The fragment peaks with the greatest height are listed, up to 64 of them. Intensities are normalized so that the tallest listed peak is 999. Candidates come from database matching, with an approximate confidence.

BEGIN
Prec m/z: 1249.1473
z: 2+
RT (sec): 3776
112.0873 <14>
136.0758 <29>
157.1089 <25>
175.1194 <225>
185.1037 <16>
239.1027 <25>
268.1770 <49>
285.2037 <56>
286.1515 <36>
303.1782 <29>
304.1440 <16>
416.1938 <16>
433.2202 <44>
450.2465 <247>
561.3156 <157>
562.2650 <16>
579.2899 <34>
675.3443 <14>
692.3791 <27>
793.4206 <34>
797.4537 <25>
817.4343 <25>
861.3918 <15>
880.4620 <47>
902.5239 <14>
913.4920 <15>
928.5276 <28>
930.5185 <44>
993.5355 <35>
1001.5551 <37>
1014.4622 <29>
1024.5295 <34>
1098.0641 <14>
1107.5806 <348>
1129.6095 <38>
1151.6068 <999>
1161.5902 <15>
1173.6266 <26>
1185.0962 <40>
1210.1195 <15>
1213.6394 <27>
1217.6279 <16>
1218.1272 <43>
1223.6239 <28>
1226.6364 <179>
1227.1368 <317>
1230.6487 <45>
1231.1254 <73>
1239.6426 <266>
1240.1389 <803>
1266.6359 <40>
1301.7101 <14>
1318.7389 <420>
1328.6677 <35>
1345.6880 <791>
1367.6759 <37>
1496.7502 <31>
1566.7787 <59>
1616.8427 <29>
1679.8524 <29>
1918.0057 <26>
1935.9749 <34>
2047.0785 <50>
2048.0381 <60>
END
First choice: KRFEQQLAQTDGTLSTLEFQR isolated at M+1, probability 90%
Mods: none
Elemental formula: C108H174N32O36
Calculated monoisotopic mass: 2495.2769 Da
Bond coverage: 16 of 20
Protein: Charged multivesicular body protein 4a (CHMP4A, Q9BY43)
Location: 70-90
Stretches of unproven order: K1-R2, F3-E4, G12-T13
Explained peaks:
imm. R-NH3	112.0873
y1-H2O	157.1089
y1	175.1194
b2-NH3	268.1770
b2	285.2037
y2-NH3	286.1515
y2	303.1782
y3-NH3	433.2202
y3	450.2465
b4	561.3156
y4-NH3	562.2650
y4	579.2899
y5-NH3	675.3443
y5	692.3791
y6	793.4206
b6	817.4343
y7	880.4620
a7	902.5239
b7-NH3	913.4920
b7	930.5185
y8	993.5355
b8	1001.5551
b9	1129.6095
y10	1151.6068
b20++	1161.5902
b10-NH3	1213.6394
precursor-H2O++	1239.6426
precursor-NH3++	1240.1389
y11	1266.6359
b11-NH3	1328.6677
b11	1345.6880
y12	1367.6759
y14	1566.7787
b14	1616.8427
y15	1679.8524
b17	1918.0057
y17	1935.9749

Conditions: Organism: Homo sapiens. Experimental condition: material: bladder tissue; method: LC-MS/MS, Q Exactive HF. Digestion was done with trypsin. Fragmentation method: HCD.